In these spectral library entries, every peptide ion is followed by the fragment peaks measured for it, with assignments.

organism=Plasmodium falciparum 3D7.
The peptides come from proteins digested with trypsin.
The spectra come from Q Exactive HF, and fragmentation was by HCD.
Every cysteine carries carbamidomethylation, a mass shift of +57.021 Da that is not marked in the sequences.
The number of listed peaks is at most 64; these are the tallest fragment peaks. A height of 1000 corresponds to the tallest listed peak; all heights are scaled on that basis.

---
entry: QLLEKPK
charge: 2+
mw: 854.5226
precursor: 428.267
moz: [70.0657, 72.0812, 74.0606, 83.0610, 84.0448, 84.0812, 86.0968, 87.0554, 88.0397, 91.0577, 97.0286, 98.9845, 101.0713, 101.1077, 102.0550, 110.0714, 115.0869, 116.0709, 127.0865, 129.0660, 129.1021, 130.0860, 136.0760, 141.0656, 147.1125, 155.0816, 157.0491, 167.0554, 169.0970, 169.1330, 175.1190, 192.1016, 196.1441, 197.1281, 200.1399, 214.1544, 215.1376, 219.6186, 219.6457, 223.1549, 224.1383, 225.1227, 226.1547, 236.1383, 240.1337, 243.1339, 244.1652, 251.1501, 307.6956, 314.1949, 337.2227, 338.2078, 354.2505, 359.0279, 372.2596, 410.2591, 410.7515, 419.2625, 419.7591, 466.2659, 483.2958, 501.3042, 594.3598, 614.3868]
y: [321, 126, 52, 57, 143, 477, 1000, 37, 45, 50, 35, 33, 117, 45, 109, 339, 48, 41, 83, 65, 788, 167, 99, 48, 239, 46, 34, 55, 33, 37, 97, 36, 299, 333, 34, 158, 35, 213, 120, 107, 185, 62, 224, 36, 145, 55, 577, 82, 84, 84, 68, 44, 47, 179, 175, 84, 36, 262, 154, 71, 81, 153, 48, 259]
label: ["P immonium", null, null, null, "E-H2O immonium", "K-NH3 immonium", "L/I immonium", null, null, null, null, null, "a1", "K immonium", "E immonium", null, null, null, null, null, "y1-H2O", "y1-NH3", null, null, "y1", null, null, null, null, null, null, null, null, null, null, "a2", "LE-CO internal", null, null, null, "b2-H2O", "b2-NH3", "y2-H2O", null, null, "LE internal", "y2", null, "y5(2+)", null, "b3-H2O", "b3-NH3", "y3-H2O", null, "y3", null, null, "prec-H2O(2+)", "prec-NH3(2+)", "b4-H2O", "y4-H2O", "y4", "b5-H2O", "y5"]
Confidence: firm, 99%

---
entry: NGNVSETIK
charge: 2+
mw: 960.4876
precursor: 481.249
moz: [70.0293, 70.0657, 72.0814, 74.0607, 84.0448, 84.0813, 86.0969, 87.0558, 88.0397, 97.0291, 101.0716, 102.0556, 110.0716, 120.0809, 127.0504, 129.1023, 130.0868, 136.0760, 139.0866, 141.1023, 144.0774, 147.1129, 155.0454, 155.0816, 157.0603, 169.0965, 170.0563, 172.0721, 173.1293, 175.0722, 175.1194, 185.0916, 185.1647, 186.1243, 215.1384, 219.7833, 219.8104, 226.1188, 236.1035, 236.1379, 240.1352, 252.0608, 253.1303, 254.1499, 260.1985, 264.0994, 269.0882, 286.1140, 300.1190, 302.6240, 318.1291, 361.2443, 379.7068, 389.2151, 489.2416, 490.2855, 577.3200, 590.3221, 602.3268, 661.3613, 664.3696, 676.3859, 758.4166, 857.4424]
y: [69, 788, 411, 139, 240, 886, 1000, 550, 665, 75, 106, 203, 257, 157, 199, 792, 318, 302, 69, 199, 148, 534, 99, 124, 79, 128, 73, 297, 74, 70, 314, 72, 83, 68, 93, 448, 450, 131, 71, 84, 68, 82, 134, 142, 128, 70, 108, 117, 98, 103, 92, 161, 68, 69, 130, 153, 452, 207, 86, 165, 212, 164, 92, 200]
label: [null, null, "V immonium", "T immonium", "E-H2O immonium", "K-NH3 immonium", "L/I immonium", "a1", null, null, null, "E immonium", null, null, null, "y1-H2O", "y1-NH3", null, null, null, "a2", "y1", "b2-NH3", null, null, null, null, "b2", null, null, null, null, null, null, null, null, null, null, null, null, null, null, null, null, "y2", null, "b3-NH3", "b3", "SET-H2O internal", null, "SET internal", "y3", null, null, null, "y4", "y5", null, null, null, null, "y6", null, null]
Confidence: firm, 99%

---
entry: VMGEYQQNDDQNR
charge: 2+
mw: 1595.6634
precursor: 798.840
moz: [110.0713, 110.0965, 120.0811, 127.0390, 129.1021, 136.0757, 155.1179, 159.0766, 169.0957, 175.1183, 181.0967, 186.1235, 187.0710, 189.0684, 203.1212, 214.1189, 220.2789, 220.3063, 231.1158, 240.0972, 247.1069, 258.1092, 262.1521, 272.1353, 288.1373, 289.1625, 292.1277, 318.1120, 350.1349, 354.1455, 389.1832, 417.2245, 453.1753, 471.1830, 481.1735, 489.1942, 492.2034, 532.2468, 552.2515, 573.2308, 591.2447, 618.2491, 647.2639, 738.9645, 744.2913, 761.3192, 802.9434, 809.4093, 871.3675, 872.3490, 873.3664, 889.3761, 999.4308, 1000.4052, 1017.4371, 1018.4212, 1069.4686, 1163.4695, 1180.4974, 1180.7676, 1309.5319, 1349.5339, 1366.5614, 1497.5739]
y: [175, 98, 93, 72, 162, 637, 942, 82, 77, 309, 174, 131, 242, 201, 1000, 80, 582, 297, 459, 91, 99, 109, 81, 87, 351, 116, 321, 350, 196, 79, 87, 525, 76, 95, 119, 85, 92, 418, 84, 147, 74, 80, 278, 103, 144, 562, 93, 85, 127, 354, 92, 732, 148, 360, 495, 92, 80, 89, 695, 96, 114, 160, 734, 81]
label: [null, null, null, null, null, "Y immonium", null, "GE-CO internal", null, "y1", null, null, "GE internal", "MG internal", "a2", null, null, null, "b2", null, null, null, null, "y2-NH3", "b3", "y2", "YQ internal", "MGE internal", "GEY internal", null, null, "y3", null, null, "MGEY internal", null, null, "y4", null, null, null, null, "y5", null, "y6-NH3", "y6", null, null, "y7-H2O", "y7-NH3", null, "y7", "y8-H2O", "y8-NH3", "y8", null, null, "y9-NH3", "y9", null, "y10", "y11-NH3", "y11", "y12"]
Confidence: firm, 99%